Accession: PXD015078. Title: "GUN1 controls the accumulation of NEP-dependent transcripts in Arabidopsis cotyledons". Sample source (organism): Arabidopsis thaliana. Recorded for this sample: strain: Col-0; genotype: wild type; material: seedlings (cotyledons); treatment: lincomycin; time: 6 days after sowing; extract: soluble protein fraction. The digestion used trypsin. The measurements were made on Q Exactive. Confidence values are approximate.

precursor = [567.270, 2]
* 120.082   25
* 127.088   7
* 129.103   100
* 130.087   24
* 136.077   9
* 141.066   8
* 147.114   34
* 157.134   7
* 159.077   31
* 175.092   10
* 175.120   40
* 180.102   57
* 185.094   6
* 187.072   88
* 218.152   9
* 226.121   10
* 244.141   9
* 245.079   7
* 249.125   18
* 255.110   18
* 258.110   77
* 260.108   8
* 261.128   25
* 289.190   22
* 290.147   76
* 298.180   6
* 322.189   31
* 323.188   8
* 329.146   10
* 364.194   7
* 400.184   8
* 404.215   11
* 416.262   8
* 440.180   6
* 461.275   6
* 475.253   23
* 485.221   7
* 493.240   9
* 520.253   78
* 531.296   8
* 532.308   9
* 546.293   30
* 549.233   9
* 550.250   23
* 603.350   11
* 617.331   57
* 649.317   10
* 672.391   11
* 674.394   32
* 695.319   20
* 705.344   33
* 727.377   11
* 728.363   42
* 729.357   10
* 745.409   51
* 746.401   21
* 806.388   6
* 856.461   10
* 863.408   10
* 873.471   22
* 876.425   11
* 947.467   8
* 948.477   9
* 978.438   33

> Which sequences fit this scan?
GEAMQAAADAAK (confidence 99%)

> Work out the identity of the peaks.
* 129.103 = y1-H2O
* 130.087 = y1-NH3
* 147.114 = y1
* 159.077 = a2
* 187.072 = b2
* 218.152 = y2
* 258.110 = b3
* 289.190 = y3
* 329.146 = int. AAAD
* 364.194 = y8-H2O^2
* 404.215 = y4
* 475.253 = y5
* 546.293 = y6
* 617.331 = y7
* 727.377 = y8-H2O
* 728.363 = y8-NH3
* 876.425 = y9
* 947.467 = y10
* 948.477 = y10 isotope

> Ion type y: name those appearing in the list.
y1, y2, y3, y4, y5, y6, y7, y9 and y10.